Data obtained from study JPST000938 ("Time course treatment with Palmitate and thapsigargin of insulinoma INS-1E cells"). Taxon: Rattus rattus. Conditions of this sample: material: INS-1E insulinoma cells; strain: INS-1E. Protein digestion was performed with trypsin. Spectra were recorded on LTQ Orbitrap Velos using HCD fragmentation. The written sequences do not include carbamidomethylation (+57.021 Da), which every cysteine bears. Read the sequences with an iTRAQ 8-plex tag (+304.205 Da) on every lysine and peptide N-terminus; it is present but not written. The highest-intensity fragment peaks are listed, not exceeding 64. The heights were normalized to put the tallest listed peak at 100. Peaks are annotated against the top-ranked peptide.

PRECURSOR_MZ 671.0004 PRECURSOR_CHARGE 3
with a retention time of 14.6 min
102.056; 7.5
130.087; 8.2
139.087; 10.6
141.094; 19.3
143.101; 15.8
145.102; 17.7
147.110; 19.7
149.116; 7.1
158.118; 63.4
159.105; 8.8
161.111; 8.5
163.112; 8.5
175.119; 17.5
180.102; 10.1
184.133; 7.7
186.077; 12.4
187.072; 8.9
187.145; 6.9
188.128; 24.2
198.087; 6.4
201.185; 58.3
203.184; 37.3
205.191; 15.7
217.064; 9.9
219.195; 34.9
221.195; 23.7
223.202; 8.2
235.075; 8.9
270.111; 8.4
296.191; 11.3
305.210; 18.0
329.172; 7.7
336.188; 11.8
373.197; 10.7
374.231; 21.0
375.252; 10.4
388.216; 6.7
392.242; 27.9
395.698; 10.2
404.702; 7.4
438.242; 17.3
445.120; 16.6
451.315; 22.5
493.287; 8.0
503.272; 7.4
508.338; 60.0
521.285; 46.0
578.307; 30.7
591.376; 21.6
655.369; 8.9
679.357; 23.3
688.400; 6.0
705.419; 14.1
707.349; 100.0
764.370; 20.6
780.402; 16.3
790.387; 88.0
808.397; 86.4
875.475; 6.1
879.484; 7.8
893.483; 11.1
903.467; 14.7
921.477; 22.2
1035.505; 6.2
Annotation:
451.315 y1 +K
508.338 y2 +G
655.369 y3 +M[Oxidation]
392.242 b1 +S
521.285 b2 +E
578.307 b3 +G
707.349 b4 +E
808.397 b5 +T
921.477 b6 +I
591.376 y3-CH4SO
705.419 y4-CH4SO
879.484 y6-CH4SO
503.272 b2-H2O
790.387 b5-H2O
903.467 b6-H2O
493.287 a2
679.357 a4
780.402 a5
893.483 a6
187.072 int(EG)
217.064 int(M[Oxidation]S-H2O)
235.075 int(M[Oxidation]S)
102.056 immonium E
305.210 whole tag
Assignment: SEGETIM[Oxidation]SSNM[Oxidation]GK
Certainty: 0.99
Modifications: oxidation on M7 and oxidation on M11 | Chemical formula: C67[13C]14H139N21[15N]2O31S2 | Calculated mass: 2009.9859 Da | Mass error: -3.3 ppm | Matched intensity: 52% | Bonds covered: 9 of 12 | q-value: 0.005 | Protein: Coatomer subunit delta (Arcn1, Q66H80) | Protein positions: 244-256 | Observed mass: 2009.979 Da